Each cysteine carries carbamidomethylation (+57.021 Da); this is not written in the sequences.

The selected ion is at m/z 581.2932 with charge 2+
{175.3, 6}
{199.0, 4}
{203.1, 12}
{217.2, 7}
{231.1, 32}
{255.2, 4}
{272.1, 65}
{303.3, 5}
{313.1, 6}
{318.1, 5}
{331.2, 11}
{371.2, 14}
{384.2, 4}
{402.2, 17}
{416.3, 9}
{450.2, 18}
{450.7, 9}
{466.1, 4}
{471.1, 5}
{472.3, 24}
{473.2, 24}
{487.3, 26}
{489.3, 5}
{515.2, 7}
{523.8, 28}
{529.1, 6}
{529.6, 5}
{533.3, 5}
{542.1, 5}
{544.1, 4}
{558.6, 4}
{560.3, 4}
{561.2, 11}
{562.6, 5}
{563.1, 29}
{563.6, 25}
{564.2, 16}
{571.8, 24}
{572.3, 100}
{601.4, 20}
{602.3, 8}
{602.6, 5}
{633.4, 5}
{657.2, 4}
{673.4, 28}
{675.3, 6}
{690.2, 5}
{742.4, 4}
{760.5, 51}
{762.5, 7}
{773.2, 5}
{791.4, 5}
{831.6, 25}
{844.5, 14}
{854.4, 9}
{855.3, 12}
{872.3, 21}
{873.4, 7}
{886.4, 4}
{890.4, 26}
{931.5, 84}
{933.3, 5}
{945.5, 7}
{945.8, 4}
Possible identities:
  DTNASADALKR, 0.99
Calculated mass: 1160.5786 Da
Matched intensity: 38%
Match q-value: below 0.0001
From protein: Major facilitator superfamily (MFS) profile domain-containing protein (AB1Y20_000695, A0AB34K7B4)
Neutral mass: 1160.572 Da
Peak identities: y1 175.3, b2-H2O 199.0, b2 217.2, y2 303.3, b3-H2O 313.1, b3 331.2, b4-H2O 384.2, b4 402.2, y3 416.3, b5-H2O 471.1, y4 487.3, b5 489.3, y10++ 523.8, b6 560.3, parent-H2O++ 572.3, b7-H2O 657.2, y6 673.4, b7 675.3, y7-H2O 742.4, y7 760.5, y8 831.6, y9 945.5

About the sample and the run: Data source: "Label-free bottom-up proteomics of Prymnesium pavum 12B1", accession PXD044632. Taxonomy: Prymnesium parvum. Recorded for this sample: strain: 12B1; material: lyophilized cell pellet; extract: tryptic peptides (urea/SDS lysate). Digestion: trypsin. The measurements used Orbitrap Fusion as the mass spectrometer and CID for fragmentation. Fragment masses are of low resolution, good to about 0.5 m/z.